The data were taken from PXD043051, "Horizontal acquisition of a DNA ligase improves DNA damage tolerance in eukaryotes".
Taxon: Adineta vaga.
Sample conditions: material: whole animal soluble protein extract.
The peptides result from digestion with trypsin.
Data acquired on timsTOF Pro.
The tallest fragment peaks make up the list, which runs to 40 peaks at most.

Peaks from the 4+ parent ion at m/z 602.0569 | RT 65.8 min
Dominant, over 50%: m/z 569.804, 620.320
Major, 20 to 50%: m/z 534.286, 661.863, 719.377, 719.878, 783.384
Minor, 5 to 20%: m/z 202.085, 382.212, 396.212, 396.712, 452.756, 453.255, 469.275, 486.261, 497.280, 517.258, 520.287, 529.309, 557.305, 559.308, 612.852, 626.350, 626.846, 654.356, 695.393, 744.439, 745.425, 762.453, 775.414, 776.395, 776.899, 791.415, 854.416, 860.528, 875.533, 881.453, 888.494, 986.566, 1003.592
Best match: RTEVAPHLYAIADNAYSNMLR
Est. probability: 99%
Runners-up: none in contention
Mods: none
Formula: C105H165N31O32S
Calculated monoisotopic mass: 2404.1958 Da
Mass error: +1.1 ppm
Backbone bonds with an ion: 13 of 20
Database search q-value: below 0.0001
Measured neutral mass: 2404.198 Da
Marked peaks:
620.320: y(5)
569.804: b(10)²⁺
783.384: y(6)
719.878: b(13)²⁺ 13C
534.286: b(9)²⁺
719.377: b(13)²⁺
661.863: b(12)²⁺
557.305: b(5)
791.415: b(7)
854.416: y(7)
452.756: b(8)²⁺
396.712: b(7)²⁺ 13C
396.212: b(7)²⁺
529.309: a(5)
654.356: b(6)
776.899: b(14)²⁺ 13C
776.395: b(14)²⁺
695.393: int. PHLYAI
486.261: b(4)
626.350: b(11)²⁺